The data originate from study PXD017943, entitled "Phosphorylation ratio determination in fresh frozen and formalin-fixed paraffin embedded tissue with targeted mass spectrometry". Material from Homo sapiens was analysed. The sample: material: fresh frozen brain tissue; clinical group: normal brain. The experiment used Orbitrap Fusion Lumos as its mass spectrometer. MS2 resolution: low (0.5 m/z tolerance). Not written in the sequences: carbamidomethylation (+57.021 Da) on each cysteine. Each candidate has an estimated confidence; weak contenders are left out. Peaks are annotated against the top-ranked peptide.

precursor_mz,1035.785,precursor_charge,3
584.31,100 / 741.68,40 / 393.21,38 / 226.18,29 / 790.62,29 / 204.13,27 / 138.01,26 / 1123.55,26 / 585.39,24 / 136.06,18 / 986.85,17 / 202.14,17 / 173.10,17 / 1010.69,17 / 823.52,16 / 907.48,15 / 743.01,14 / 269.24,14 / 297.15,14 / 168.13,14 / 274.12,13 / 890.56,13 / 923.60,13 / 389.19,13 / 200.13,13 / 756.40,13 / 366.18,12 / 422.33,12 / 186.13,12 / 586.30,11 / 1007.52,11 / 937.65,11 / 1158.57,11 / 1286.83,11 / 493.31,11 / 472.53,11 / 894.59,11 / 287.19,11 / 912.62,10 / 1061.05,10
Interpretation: unknown